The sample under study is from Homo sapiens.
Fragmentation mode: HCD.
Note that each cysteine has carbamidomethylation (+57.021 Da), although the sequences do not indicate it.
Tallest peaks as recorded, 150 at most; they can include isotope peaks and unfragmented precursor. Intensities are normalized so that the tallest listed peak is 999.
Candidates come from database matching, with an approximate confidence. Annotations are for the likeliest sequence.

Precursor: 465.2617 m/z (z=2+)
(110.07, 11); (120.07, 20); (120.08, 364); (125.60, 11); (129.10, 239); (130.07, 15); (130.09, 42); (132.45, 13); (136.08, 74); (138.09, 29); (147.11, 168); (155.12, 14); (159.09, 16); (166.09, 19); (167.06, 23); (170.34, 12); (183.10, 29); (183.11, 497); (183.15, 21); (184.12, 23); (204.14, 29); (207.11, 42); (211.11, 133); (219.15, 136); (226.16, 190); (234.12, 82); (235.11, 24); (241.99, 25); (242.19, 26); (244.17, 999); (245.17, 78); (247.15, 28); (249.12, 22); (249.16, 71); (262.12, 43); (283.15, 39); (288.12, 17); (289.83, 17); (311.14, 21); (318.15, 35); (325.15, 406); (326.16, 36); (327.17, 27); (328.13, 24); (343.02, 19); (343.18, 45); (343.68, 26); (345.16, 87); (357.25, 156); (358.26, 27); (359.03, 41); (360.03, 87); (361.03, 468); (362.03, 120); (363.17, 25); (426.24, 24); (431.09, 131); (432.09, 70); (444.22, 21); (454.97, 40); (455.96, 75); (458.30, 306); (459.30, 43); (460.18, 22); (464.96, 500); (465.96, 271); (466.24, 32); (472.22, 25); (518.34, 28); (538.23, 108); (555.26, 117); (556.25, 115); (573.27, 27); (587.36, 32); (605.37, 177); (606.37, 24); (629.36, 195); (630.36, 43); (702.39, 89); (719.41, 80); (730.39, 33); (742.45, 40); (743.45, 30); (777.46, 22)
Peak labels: 147.11 y_1 | 244.17 y_2 | 357.25 y_3 | 458.30 y_4 | 605.37 y_5 | 719.41 y_6 | 211.11 b_2 | 325.15 b_3 | 472.22 b_4 | 573.27 b_5 | 129.10 y_1-H2O | 130.09 y_1-NH3 | 226.16 y_2-H2O | 587.36 y_5-H2O | 702.39 y_6-NH3 | 555.26 b_5-H2O | 556.25 b_5-NH3 | 183.11 a_2 | 444.22 a_4 | 234.12 internal-NF-CO | 249.12 internal-FT | 262.12 internal-NF | 345.16 internal-NFT-H2O | 363.17 internal-NFT | 120.08 F immonium | 184.12 a_2 isotope | 245.17 y_2 isotope | 326.16 b_3 isotope | 358.26 y_3 isotope | 459.30 y_4 isotope | 606.37 y_5 isotope
Peptide call: (-17.03)-QVNFTLPK
Estimated confidence: 99%
Modified residues: cyclisation to pyroglutamate on the N-terminus
Calculated mass: 928.5018 Da
Explained intensity: 58%
Backbone bonds with an ion: 6 of 7
Taxon: Homo sapiens
Stretches of unproven order: Q1-V2